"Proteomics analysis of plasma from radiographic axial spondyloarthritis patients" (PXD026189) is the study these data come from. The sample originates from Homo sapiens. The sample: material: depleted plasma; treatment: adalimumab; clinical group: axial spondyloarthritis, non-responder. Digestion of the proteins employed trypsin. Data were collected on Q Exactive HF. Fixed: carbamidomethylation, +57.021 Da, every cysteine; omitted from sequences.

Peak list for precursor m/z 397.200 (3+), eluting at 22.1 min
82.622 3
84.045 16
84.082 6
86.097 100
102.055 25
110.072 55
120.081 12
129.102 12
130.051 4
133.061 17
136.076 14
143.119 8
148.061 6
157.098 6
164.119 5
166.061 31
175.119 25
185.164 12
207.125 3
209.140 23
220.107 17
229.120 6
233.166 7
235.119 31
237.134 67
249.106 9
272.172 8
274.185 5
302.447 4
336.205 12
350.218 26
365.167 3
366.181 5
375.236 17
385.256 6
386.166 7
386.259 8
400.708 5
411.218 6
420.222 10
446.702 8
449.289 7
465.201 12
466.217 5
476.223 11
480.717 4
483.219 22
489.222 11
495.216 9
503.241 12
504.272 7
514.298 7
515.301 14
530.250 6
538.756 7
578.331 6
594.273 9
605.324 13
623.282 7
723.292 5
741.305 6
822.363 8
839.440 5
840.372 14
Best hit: LVHVEEPHTE, 0.99
Modifications: none
Theoretical neutral mass: 1188.5775 Da
Bond coverage: 9 of 9
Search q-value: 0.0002
Protein match: Alpha-2-macroglobulin (A2M, P01023)
Organism: Homo sapiens
Neutral mass: 1188.578 Da
Peptide ends: one end was not made by the enzyme
Explained peaks:
imm. E-H2O	84.045
imm. L/I	86.097
imm. E	102.055
imm. H	110.072
y1-H2O	130.051
y1	148.061
a2	185.164
y2	249.106
internal VHV	336.205
b3	350.218
y3	386.166
b4	449.289
y4-H2O	465.201
y4	483.219
y8++	489.222
y9++	538.756
b5	578.331
y6-H2O	723.292
y6	741.305
y7-H2O	822.363
y7	840.372